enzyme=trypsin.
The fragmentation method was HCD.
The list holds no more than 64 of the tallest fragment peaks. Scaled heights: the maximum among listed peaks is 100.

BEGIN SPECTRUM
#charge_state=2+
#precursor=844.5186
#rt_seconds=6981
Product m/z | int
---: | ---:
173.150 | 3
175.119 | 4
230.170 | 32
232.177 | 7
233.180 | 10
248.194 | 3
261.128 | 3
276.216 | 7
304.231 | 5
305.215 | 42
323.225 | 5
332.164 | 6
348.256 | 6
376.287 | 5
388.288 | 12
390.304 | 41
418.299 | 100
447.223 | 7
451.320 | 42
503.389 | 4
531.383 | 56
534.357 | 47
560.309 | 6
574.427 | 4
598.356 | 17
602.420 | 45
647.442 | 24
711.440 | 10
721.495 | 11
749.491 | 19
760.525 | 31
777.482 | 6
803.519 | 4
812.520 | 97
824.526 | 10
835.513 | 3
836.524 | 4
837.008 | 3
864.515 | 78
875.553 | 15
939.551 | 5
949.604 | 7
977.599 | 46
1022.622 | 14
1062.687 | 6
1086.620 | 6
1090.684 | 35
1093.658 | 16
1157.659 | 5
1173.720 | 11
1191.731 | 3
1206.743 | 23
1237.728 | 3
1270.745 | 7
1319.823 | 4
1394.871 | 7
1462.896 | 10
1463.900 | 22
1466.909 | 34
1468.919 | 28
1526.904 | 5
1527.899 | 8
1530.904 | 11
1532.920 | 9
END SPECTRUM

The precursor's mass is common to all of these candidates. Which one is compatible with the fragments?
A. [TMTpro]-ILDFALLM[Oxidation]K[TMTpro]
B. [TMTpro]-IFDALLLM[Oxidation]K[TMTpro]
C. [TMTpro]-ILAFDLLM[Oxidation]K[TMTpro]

Candidate C. A count of matched b and y ions gives 12 for A, 10 for B and 16 for C.

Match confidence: 0.99
Fragment ions:
- 261.128: internal LM[Oxidation]
- 305.215: whole tag
- 390.304: a1
- 418.299: b1
- 447.223: internal LAFD
- 451.320: y1
- 503.389: a2
- 531.383: b2
- 534.357: y2-64
- 574.427: a3
- 598.356: y2
- 602.420: b3
- 647.442: y3-64
- 711.440: y3
- 721.495: a4
- 749.491: b4
- 760.525: y4-64
- 812.520: parent-64^2+
- 824.526: y4
- 835.513: parent-18^2+
- 836.524: a5
- 864.515: b5
- 875.553: y5-64
- 939.551: y5
- 949.604: a6
- 977.599: b6
- 1022.622: y6-64
- 1062.687: a7
- 1086.620: y6
- 1090.684: b7
- 1093.658: y7-64
- 1157.659: y7
- 1173.720: b8-64
- 1206.743: y8-64
- 1237.728: b8
- 1270.745: y8